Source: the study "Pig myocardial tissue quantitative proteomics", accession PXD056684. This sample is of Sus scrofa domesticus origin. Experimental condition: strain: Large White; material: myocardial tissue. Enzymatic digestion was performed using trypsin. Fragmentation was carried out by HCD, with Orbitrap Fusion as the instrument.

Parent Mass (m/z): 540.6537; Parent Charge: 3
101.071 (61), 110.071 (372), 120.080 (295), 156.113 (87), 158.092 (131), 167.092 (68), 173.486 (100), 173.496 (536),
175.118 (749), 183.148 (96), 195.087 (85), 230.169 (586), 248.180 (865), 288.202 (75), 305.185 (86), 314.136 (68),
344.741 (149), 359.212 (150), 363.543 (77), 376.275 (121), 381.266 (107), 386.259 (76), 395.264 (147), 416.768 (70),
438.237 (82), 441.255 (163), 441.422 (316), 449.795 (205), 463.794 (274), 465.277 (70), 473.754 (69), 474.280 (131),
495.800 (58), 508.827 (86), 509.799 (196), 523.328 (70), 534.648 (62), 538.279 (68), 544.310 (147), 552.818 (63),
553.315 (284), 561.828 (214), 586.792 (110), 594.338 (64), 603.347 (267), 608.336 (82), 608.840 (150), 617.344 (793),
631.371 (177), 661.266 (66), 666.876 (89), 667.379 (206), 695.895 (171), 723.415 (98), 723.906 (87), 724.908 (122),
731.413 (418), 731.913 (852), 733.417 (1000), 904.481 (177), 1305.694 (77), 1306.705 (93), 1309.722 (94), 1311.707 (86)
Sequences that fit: {"[TMT6plex]-EK[TMT6plex]GSSASQVLR": "99%"}
Mods: a TMT 6/10/11-plex tag on the N-terminus and a TMT 6/10/11-plex tag on K2
Elemental formula: C63[13C]8H124N18[15N]2O22
Theoretical neutral mass: 1618.9408 Da
Precursor error: -1.0 ppm
Bond coverage: 8 of 10
Precursor neutral mass: 1618.939 Da
Residues the ladder does not order: G3-S5
Ion assignments:
101.071 (61) "imm. Q", 110.071 (372) "?", 120.080 (295) "?", 156.113 (87) "?", 158.092 (131) "y1-NH3", 167.092 (68) "?", 173.486 (100) "?", 173.496 (536) "?",
175.118 (749) "y1", 183.148 (96) "?", 195.087 (85) "?", 230.169 (586) "whole tag", 248.180 (865) "?", 288.202 (75) "y2", 305.185 (86) "?", 314.136 (68) "?",
344.741 (149) "?", 359.212 (150) "b1", 363.543 (77) "?", 376.275 (121) "?", 381.266 (107) "?", 386.259 (76) "?", 395.264 (147) "?", 416.768 (70) "?",
438.237 (82) "?", 441.255 (163) "?", 441.422 (316) "?", 449.795 (205) "?", 463.794 (274) "?", 465.277 (70) "b5-H2O^2", 473.754 (69) "?", 474.280 (131) "b5^2",
495.800 (58) "?", 508.827 (86) "?", 509.799 (196) "b6^2", 523.328 (70) "?", 534.648 (62) "precursor-H2O^3", 538.279 (68) "?", 544.310 (147) "b7-H2O^2", 552.818 (63) "?",
553.315 (284) "b7^2", 561.828 (214) "?", 586.792 (110) "?", 594.338 (64) "?", 603.347 (267) "?", 608.336 (82) "b8-H2O^2", 608.840 (150) "?", 617.344 (793) "b8^2",
631.371 (177) "y10^2", 661.266 (66) "?", 666.876 (89) "b9^2", 667.379 (206) "?", 695.895 (171) "?", 723.415 (98) "b10^2", 723.906 (87) "?", 724.908 (122) "?",
731.413 (418) "?", 731.913 (852) "?", 733.417 (1000) "?", 904.481 (177) "y9", 1305.694 (77) "?", 1306.705 (93) "?", 1309.722 (94) "?", 1311.707 (86) "?"